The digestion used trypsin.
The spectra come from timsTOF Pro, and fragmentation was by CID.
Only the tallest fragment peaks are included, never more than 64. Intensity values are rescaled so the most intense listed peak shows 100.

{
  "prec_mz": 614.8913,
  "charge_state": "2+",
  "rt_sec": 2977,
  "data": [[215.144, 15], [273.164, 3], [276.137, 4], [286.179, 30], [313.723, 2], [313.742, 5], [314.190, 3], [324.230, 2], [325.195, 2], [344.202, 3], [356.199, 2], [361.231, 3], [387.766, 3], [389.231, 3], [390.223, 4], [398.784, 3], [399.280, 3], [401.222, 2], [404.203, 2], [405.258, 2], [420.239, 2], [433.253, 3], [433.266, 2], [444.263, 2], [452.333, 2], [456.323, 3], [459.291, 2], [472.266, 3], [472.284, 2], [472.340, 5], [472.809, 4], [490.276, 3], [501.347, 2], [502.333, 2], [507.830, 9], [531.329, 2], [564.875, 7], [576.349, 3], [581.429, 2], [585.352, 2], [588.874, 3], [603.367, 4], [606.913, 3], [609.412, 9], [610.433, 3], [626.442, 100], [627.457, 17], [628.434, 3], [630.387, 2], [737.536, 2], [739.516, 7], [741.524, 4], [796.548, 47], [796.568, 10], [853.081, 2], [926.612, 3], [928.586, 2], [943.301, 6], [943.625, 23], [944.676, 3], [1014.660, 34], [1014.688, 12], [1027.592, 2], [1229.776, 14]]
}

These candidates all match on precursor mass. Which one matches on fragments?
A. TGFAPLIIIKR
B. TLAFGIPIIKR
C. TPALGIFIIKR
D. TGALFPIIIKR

The answer is B. Matching b and y ions: 0 for A, 9 for B, 0 for C and 1 for D.

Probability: 0.99
Ions assigned: 215.144 (b2), 276.137 (internal AFG), 286.179 (b3), 313.723 (y5^2+), 324.230 (internal IPI), 398.784 (y7^2+), 399.280 (y3-NH3), 433.253 (b4), 472.266 (b5-H2O), 490.276 (b5), 507.830 (y9^2+), 585.352 (b6-H2O), 603.367 (b6), 609.412 (y5-NH3), 626.442 (y5), 739.516 (y6), 796.548 (y7), 943.625 (y8), 1014.660 (y9)